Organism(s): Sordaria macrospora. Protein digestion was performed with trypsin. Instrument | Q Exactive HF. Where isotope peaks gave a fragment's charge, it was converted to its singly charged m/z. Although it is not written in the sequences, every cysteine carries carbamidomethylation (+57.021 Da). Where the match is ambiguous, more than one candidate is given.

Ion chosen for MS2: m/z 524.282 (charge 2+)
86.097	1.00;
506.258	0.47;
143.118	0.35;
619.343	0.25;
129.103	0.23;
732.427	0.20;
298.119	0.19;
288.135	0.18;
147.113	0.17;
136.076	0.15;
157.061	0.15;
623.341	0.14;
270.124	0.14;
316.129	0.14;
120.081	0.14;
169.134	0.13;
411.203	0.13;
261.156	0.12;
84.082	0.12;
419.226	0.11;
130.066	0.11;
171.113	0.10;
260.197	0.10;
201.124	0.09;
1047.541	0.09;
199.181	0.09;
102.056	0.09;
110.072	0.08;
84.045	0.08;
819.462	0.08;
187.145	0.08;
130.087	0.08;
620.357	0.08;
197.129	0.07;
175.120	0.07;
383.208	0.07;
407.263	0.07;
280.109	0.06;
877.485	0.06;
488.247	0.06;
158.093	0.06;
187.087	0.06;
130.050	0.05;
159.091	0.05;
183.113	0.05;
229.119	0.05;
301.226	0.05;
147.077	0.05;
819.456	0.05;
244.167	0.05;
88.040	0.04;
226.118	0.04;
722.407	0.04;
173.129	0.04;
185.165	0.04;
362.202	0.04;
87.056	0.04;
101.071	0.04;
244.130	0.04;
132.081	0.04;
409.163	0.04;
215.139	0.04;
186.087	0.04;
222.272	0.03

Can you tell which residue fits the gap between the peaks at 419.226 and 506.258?
With a residue mass of 87.032, serine (S) matches the gap of 87.032.

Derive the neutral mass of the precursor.
That works out to 1046.549 Da: (m/z − 1.00728) × 2.

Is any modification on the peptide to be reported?
No, nothing to report.

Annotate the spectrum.
m/z 147.113: y1 +K
m/z 261.156: y2 +N
m/z 362.202: y3 +T
m/z 419.226: y4 +G
m/z 506.258: y5 +S
m/z 619.343: y6 +L
m/z 732.427: y7 +L
m/z 316.129: b2 +EW
m/z 129.103: y1-18
m/z 130.087: y1-17
m/z 244.130: y2-17
m/z 488.247: y5-18
m/z 298.119: b2-18
m/z 411.203: b3-18
m/z 102.056: a1
m/z 288.135: a2
m/z 173.129: internal LS-28
m/z 183.113: internal LS-18
m/z 201.124: internal LS
m/z 84.045: Imm-E-18
m/z 84.082: Imm-K-17
m/z 86.097: Imm-L/I
m/z 87.056: Imm-N
m/z 159.091: Imm-W

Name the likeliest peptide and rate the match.
EWLLSGTNK
Reliability: 90%